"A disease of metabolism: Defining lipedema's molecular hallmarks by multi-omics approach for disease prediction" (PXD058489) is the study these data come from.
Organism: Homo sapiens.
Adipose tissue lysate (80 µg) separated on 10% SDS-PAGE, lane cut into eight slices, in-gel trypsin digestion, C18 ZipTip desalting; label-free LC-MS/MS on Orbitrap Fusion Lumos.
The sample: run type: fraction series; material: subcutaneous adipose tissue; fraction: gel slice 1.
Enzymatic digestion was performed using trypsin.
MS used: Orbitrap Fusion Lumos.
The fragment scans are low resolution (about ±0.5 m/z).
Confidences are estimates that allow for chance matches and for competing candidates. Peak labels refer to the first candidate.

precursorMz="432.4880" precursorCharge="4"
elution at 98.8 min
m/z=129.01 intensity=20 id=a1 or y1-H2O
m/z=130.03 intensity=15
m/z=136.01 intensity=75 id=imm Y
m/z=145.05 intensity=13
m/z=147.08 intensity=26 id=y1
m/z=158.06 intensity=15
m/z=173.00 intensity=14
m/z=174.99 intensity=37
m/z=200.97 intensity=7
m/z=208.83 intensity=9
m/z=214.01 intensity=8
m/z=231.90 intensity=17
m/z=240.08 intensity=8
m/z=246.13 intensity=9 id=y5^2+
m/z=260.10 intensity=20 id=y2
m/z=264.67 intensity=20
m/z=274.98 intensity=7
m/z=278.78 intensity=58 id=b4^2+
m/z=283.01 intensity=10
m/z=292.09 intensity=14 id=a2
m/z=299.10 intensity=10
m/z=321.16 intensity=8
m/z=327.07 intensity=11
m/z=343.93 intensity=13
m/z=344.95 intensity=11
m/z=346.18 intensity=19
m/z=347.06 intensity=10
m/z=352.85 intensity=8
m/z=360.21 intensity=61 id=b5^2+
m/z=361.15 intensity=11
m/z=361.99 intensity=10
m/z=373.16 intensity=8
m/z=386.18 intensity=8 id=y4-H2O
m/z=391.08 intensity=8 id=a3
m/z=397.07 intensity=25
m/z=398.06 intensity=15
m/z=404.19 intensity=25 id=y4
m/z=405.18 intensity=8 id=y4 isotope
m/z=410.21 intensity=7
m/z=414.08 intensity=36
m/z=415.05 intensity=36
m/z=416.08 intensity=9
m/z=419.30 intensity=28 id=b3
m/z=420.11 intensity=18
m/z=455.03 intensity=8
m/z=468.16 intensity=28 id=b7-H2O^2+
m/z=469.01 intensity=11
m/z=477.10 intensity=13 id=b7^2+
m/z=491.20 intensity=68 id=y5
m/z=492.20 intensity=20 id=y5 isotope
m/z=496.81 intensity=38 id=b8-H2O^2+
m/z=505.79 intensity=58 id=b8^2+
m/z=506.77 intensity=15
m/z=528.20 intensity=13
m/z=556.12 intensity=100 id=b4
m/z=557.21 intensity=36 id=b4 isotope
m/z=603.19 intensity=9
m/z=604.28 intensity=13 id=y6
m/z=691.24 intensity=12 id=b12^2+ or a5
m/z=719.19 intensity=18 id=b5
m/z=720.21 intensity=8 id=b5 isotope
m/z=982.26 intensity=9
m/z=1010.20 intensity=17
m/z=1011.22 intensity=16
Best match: RYVHYFSGLLSGSIK [near certain, 99%]
Formula: C81H123N21O21
Monoisotopic mass: 1725.9202 Da
Mass error: +1.5 ppm
Share of listed intensity explained: 58%
Cleavages seen: 10 of 14
Source protein: Tensin-1 (TNS1, Q9HBL0)
Order not fixed by the main ion series: R1-V3, F6-S7, G12-S13